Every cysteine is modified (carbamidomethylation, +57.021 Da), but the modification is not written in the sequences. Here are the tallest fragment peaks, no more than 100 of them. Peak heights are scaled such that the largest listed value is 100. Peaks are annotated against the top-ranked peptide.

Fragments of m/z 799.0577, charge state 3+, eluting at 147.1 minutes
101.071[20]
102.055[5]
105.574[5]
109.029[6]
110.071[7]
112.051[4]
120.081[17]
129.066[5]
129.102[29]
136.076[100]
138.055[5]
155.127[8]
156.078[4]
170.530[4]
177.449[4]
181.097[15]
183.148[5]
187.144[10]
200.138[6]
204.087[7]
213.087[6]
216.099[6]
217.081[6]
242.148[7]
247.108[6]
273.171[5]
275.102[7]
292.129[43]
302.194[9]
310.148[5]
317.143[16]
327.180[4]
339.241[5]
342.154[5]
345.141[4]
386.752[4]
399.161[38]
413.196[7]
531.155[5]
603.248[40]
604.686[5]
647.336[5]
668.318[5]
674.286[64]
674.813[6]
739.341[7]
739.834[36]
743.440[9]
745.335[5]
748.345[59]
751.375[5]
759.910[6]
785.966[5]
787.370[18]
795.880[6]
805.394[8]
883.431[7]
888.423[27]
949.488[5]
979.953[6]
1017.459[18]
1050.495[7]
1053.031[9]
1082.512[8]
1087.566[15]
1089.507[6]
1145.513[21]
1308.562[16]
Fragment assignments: 399.16 y3; 603.25 y5; 674.29 y6; 787.37 y7; 888.42 y8; 1017.46 y9; 1145.51 y11; 1308.56 y12; 292.13 b2; 743.44 b6; 1087.57 b9; 979.95 y18-NH3++; 275.10 b2-NH3; 795.88 b14-H2O++; 129.07 internal GA; 216.10 internal QS; 217.08 internal SE; 242.15 internal IQ; 342.15 internal GFH; 345.14 internal QSE; 101.07 imm(Q); 102.06 imm(E); 110.07 imm(H); 120.08 imm(F); 136.08 imm(Y)
Peptide call: YQKPIIQSEYGAETIAGFHQD - 99%
Elemental formula: C108H159N27O35
Intensity explained: 57%
Bond coverage: 10 of 20
Protein match: Beta-glucuronidase (GUSB, P08236)
Residues: 532-552
Precursor neutral mass: 2394.151 Da

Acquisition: Origin (species): Homo sapiens. Conditions of this sample: material: FFPE prostate tissue; method: super-SILAC spike-in, SAX fractionation, Q Exactive. Fragmentation used: HCD.